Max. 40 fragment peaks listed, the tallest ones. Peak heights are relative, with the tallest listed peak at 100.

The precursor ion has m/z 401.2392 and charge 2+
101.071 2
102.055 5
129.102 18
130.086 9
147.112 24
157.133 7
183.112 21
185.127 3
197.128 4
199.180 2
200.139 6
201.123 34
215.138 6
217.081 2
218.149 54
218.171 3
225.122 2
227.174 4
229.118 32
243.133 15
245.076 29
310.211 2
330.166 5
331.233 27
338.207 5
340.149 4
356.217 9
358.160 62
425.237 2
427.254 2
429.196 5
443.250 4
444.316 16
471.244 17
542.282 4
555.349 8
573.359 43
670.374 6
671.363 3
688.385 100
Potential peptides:
#1 LDELIAK: almost certain, 99%
PTMs: none | Explained intensity: 93% | Cleavages seen: 6 of 6 | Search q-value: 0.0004 | Order not shown by the fragments: none
Fragment annotation: imm. E at 102.055, y1-H2O at 129.102, y1-NH3 at 130.086, y1 at 147.112, int(IA-CO) at 157.133, int(IA) at 185.127, int(LI-CO) at 199.180, y2-H2O at 200.139, a2 at 201.123, int(EL-CO) at 215.138, int(DE-CO) at 217.081, y2 at 218.149, int(EL-H2O) at 225.122, int(LI) at 227.174, b2 at 229.118, int(EL) at 243.133, int(DE) at 245.076, a3 at 330.166, y3 at 331.233, int(ELI-H2O) at 338.207, b3-H2O at 340.149, int(ELI) at 356.217, b3 at 358.160, int(ELIA) at 427.254, a4 at 443.250, y4 at 444.316, b4 at 471.244, y5-H2O at 555.349, y5 at 573.359, y6-H2O at 670.374, y6-NH3 at 671.363, y6 at 688.385

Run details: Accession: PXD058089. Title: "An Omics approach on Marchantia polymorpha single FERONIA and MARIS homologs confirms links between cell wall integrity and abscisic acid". The specimen is from Marchantia polymorpha. The sample: run type: fraction series; material: thallus with rhizoids; pooled conditions: Tak-1, Tak-2, Mpfer-1, Mpmri-1; extract: strong cation exchange fractionation; fraction: SCX fraction 5. The proteins had been digested by trypsin. Mass spectrometer Q Exactive Plus, fragmentation HCD.